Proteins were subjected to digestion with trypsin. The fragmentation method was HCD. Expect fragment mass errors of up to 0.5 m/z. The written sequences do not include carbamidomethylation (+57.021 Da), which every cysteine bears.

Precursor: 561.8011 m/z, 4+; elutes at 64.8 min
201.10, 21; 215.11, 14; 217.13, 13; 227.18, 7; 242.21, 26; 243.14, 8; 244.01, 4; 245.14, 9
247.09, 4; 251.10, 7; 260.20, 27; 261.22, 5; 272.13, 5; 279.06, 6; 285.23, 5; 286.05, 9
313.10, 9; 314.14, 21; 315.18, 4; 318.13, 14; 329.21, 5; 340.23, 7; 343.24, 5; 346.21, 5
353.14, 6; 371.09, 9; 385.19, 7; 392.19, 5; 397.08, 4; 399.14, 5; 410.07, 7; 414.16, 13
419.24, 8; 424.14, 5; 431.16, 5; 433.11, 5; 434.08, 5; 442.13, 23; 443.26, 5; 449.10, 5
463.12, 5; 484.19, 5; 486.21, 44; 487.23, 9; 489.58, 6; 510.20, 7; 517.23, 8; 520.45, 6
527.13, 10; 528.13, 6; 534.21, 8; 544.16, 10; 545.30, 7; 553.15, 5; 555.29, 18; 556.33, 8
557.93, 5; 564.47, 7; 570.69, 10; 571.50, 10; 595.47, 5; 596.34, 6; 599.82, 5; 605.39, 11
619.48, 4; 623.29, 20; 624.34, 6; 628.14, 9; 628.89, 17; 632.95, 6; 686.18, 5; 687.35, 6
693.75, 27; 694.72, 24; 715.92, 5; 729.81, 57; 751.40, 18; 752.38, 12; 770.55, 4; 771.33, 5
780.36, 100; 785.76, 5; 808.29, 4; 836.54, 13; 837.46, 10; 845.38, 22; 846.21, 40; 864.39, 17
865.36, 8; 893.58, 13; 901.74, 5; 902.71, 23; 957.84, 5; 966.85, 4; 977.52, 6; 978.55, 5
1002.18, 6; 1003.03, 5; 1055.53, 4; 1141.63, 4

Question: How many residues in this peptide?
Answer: 20 residues.

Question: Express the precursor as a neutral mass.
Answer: 2243.175 Da, from (m/z − 1.00728) × 4.

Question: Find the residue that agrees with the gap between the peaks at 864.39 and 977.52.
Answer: The distance between the peaks is 113.13, which fits the residue mass of leucine or isoleucine (L/I), 113.08.

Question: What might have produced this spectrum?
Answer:
- AGIAEIMTAMDYLIKHPEIK (99%)

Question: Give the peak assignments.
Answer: b3 or y2-H2O 242.21, y2 260.20, b4 313.10, y3-H2O 371.09, a5 414.16, b5-H2O 424.14, b5 442.13, b5 iso1 443.26, y4 486.21, y4 iso1 487.23, b6 555.29, b6 iso1 556.33, y5 623.29, y5 iso1 624.34, y11(2+) 693.75, y12(2+) 729.81, y6 751.40, y13(2+) 780.36, y14-H2O(2+) 836.54, y14(2+) 845.38, y7 864.39, y7 iso1 865.36, y8 977.52, y8 iso1 978.55

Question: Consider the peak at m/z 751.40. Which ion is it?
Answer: m/z 751.40 is labelled y6, which refers to the last 6 residues (KHPEIK), charge 1+.

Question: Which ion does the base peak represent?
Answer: The ion y13(2+) gives the peak at m/z 780.36; it corresponds to the last 13 residues (TAMDYLIKHPEIK), charge 2+.

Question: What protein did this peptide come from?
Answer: Peptidase T (pepT, P55179), residues 145 to 164.

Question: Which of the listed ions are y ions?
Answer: y2, y4, y5, y6, y7, y8, y11, y12, y13 and y14.